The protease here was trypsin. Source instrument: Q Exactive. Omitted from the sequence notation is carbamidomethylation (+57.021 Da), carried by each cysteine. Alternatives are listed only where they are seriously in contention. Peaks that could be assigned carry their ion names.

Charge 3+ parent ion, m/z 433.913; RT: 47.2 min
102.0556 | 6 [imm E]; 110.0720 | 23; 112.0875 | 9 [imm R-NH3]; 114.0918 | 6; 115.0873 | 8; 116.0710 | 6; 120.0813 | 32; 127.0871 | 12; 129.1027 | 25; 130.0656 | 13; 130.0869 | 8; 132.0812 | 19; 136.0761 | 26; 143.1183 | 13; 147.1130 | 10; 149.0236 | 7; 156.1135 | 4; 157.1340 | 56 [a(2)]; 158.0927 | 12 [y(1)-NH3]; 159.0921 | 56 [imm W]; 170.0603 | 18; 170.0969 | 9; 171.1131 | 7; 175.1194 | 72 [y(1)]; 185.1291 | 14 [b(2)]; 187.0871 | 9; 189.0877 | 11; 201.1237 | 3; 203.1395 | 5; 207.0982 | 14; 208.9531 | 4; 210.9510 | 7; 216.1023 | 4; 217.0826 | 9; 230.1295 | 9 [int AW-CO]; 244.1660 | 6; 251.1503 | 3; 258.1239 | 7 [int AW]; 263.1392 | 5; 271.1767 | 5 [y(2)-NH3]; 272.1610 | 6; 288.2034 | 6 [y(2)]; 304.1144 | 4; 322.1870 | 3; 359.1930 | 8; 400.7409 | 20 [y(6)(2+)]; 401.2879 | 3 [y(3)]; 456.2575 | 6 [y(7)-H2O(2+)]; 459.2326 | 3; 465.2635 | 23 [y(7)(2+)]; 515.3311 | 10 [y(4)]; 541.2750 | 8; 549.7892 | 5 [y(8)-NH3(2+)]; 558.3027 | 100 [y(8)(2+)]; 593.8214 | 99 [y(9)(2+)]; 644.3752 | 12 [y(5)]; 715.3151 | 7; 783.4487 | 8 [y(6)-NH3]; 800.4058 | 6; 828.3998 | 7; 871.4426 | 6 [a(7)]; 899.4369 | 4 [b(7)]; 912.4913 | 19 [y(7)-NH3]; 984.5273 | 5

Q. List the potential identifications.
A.
1) LAWERENLLR [0.99]

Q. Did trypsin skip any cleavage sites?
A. Number missed: 1, directly after R5.

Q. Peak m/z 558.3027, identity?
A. Peak m/z 558.3027 -> y(8)(2+): the last 8 residues (WERENLLR), charge 2+.

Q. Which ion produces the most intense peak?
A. m/z 558.3027: y(8)(2+), the last 8 residues (WERENLLR), charge 2+.